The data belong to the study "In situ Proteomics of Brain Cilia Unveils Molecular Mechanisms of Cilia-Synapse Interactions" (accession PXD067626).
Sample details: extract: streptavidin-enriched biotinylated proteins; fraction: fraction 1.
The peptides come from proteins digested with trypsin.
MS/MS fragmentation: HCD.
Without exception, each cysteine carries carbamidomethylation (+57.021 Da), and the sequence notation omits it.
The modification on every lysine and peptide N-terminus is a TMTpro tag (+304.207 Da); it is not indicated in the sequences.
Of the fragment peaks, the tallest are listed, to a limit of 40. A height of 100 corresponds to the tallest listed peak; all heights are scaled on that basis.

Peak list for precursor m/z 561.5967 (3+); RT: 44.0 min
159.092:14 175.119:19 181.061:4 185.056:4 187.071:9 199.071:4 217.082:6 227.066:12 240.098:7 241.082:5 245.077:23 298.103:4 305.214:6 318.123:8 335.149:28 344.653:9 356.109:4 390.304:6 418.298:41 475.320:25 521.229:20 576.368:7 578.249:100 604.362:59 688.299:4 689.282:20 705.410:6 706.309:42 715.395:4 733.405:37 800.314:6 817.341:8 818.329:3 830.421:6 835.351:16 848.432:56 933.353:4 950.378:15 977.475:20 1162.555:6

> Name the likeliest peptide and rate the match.
1) LGEEDEQGWCR (high)

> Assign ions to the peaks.
175.119 y1; 335.149 y2; 521.229 y3; 578.249 y4; 706.309 y5; 835.351 y6; 950.378 y7; 418.298 b1; 475.320 b2; 604.362 b3; 733.405 b4; 848.432 b5; 977.475 b6; 1162.555 b8; 318.123 y2-NH3; 689.282 y5-NH3; 817.341 y6-H2O; 818.329 y6-NH3; 933.353 y7-NH3; 715.395 b4-H2O; 830.421 b5-H2O; 390.304 a1; 576.368 a3; 705.410 a4; 187.071 internal GE; 217.082 internal ED-CO; 227.066 internal ED-H2O; 245.077 internal ED; 159.092 immonium W; 305.214 intact tag

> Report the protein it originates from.
Protein kinase C and casein kinase substrate in neurons protein 1 (Pacsin1, Q61644), residues 412 to 422.